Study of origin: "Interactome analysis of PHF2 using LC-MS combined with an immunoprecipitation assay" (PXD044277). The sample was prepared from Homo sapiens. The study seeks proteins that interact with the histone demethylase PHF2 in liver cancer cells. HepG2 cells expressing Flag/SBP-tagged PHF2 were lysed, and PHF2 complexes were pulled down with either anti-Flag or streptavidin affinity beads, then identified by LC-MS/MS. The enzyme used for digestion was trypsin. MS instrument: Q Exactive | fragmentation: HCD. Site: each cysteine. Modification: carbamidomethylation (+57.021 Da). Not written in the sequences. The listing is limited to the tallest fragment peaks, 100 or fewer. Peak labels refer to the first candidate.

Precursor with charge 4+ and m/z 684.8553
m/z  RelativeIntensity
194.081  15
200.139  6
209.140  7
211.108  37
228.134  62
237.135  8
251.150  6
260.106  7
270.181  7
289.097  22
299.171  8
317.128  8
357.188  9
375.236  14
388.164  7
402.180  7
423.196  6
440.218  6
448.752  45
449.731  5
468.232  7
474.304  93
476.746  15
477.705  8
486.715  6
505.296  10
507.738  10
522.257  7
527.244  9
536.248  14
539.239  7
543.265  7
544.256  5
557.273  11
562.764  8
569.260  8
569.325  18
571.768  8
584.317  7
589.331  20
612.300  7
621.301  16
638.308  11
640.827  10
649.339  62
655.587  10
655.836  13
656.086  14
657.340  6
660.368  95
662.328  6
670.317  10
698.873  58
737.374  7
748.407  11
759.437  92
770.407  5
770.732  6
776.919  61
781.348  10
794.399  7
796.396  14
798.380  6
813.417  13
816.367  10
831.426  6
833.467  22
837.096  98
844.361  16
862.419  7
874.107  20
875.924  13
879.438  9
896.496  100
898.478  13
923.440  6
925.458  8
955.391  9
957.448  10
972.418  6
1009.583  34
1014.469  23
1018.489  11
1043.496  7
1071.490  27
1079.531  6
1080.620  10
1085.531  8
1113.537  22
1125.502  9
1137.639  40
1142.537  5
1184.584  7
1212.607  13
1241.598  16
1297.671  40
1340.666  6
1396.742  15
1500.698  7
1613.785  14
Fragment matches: -
Possible peptides: none found
Measured neutral mass: 2735.392 Da